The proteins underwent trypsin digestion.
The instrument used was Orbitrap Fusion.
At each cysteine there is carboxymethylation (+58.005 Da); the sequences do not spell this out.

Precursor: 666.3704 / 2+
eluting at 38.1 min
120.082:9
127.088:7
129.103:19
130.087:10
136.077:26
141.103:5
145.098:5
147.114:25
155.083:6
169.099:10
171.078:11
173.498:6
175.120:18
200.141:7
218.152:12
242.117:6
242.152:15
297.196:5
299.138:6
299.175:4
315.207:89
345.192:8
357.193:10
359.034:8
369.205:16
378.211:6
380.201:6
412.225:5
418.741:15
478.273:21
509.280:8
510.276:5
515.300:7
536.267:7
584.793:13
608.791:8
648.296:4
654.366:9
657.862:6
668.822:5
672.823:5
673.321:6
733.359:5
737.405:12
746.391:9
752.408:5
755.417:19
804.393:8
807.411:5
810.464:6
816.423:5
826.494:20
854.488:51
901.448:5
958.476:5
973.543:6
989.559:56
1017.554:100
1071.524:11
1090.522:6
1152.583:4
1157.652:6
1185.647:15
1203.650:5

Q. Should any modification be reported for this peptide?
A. None to report.

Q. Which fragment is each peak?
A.
  129.103 y1-H2O
  130.087 y1-NH3
  136.077 imm Y
  141.103 int PA-CO
  147.114 y1
  169.099 int PA
  200.141 y2-H2O
  218.152 y2
  297.196 y3-H2O
  315.207 y3
  357.193 b3
  369.205 b7-H2O 2+
  378.211 b7 2+
  418.741 b8-H2O 2+
  478.273 y4
  509.280 b9 2+
  654.366 b6
  657.862 parent-NH3 2+
  737.405 b7-H2O
  755.417 b7
  826.494 a8
  854.488 b8
  989.559 a9
  1017.554 b9
  1157.652 y11-H2O
  1185.647 b11

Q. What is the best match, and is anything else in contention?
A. RAEPTVTVYPAK 99%

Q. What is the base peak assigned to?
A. Identity of m/z 1017.554: b9 - the first 9 residues (RAEPTVTVY), charge 1+.

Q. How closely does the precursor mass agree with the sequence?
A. The theoretical m/z is 666.3695, which gives an error of +1.3 ppm.

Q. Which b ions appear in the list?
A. b3, b6, b7, b8, b9 and b11.

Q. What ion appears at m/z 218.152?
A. Peak at m/z 218.152, assigned y2: the last 2 residues (AK), charge 1+.